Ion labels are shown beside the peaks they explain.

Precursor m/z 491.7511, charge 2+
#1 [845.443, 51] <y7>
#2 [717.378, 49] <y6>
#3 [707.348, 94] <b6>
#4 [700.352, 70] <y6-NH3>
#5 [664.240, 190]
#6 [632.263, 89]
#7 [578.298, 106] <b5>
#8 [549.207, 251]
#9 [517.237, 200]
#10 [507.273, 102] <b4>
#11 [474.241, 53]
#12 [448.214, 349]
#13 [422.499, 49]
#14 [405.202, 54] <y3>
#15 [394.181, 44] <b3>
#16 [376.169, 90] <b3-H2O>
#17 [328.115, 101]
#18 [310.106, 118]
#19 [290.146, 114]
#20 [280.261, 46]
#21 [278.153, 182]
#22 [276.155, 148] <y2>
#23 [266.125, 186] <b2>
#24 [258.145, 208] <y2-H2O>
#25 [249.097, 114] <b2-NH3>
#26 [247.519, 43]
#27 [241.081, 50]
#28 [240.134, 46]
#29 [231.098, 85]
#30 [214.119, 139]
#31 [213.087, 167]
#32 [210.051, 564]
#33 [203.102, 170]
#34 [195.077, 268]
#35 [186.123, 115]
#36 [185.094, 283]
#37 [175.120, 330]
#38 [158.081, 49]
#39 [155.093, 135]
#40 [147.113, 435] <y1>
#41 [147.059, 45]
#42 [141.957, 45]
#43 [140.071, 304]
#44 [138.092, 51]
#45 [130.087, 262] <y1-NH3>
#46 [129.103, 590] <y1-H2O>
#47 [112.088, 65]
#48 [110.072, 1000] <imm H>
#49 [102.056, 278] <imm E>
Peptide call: HQQLAEEK [99%]
Formula: C41H67N13O15 | Calculated monoisotopic mass: 981.4880 Da | Mass error: -0.3 ppm | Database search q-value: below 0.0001 | Source protein: FMN reductase (NADPH) (nfrA1, P39605) | Location: 86-93 | Measured neutral mass: 981.488 Da

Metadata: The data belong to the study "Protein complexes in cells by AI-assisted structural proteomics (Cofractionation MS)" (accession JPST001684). Taxon: Bacillus subtilis subsp. subtilis str. 168. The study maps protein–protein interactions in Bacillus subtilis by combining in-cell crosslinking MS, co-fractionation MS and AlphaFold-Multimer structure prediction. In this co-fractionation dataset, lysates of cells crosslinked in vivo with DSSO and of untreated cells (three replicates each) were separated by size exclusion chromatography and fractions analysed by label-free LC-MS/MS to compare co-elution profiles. Sample conditions: strain: 168. Protease used: trypsin. The instrument used was Q Exactive.